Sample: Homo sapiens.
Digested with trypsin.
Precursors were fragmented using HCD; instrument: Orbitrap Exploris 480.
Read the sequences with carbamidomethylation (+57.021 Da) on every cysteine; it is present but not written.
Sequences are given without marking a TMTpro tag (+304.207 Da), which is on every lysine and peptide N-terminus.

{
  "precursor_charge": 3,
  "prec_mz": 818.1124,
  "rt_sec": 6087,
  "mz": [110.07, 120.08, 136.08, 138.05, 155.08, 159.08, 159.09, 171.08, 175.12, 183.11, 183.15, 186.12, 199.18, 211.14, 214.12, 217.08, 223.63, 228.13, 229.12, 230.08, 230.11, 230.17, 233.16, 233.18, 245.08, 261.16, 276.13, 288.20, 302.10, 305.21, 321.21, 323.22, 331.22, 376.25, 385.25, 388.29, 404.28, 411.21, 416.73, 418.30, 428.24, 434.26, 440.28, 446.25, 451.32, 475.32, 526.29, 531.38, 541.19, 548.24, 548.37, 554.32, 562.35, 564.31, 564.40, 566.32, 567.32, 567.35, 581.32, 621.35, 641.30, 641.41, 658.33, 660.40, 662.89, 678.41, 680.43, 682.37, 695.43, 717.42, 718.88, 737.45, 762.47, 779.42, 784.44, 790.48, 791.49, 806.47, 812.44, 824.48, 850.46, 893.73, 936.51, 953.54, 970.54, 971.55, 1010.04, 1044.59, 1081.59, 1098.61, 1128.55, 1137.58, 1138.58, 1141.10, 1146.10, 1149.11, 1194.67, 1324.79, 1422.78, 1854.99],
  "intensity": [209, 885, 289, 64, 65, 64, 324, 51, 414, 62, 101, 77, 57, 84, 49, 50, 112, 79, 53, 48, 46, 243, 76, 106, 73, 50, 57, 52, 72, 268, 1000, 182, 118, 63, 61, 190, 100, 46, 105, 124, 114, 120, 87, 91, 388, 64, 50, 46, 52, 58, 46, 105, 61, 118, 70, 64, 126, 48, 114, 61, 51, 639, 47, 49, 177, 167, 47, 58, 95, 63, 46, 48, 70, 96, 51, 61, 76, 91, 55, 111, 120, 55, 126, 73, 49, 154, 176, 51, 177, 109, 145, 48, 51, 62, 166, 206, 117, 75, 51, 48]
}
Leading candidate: EFPTAYDLLGAFQPGRPLR (confident)
Modified residues: only the fixed ones; Share of listed intensity explained: 35%; Cleavages seen: 11 of 18; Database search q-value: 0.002; Taxon: Homo sapiens; Order taken from the database: P3-T4, Y6-D7, G10-A11, F12-Q13, P14-R16
Assignments: y(1) (175.12), y(2) (288.20), y(3) (385.25), y(6) (695.43), y(8) (970.54), y(10) (1098.61), y(12) (1324.79), y(12)²⁺ (662.89), y(17)²⁺ (936.51), y(18)²⁺ (1010.04), b(1) (434.26), b(2) (581.32), b(4) (779.42), b(5) (850.46), b(7) (1128.55), y(6)-NH3 (678.41), y(7)-NH3 (806.47), y(8)-NH3 (953.54), y(10)-NH3 (1081.59), y(11)-NH3 (1194.67), y(13)-NH3 (1422.78), prec-NH3³⁺ (812.44), internal GAF (276.13), internal PTAYD (548.24), immonium F (120.08), immonium Y (136.08), whole tag (305.21)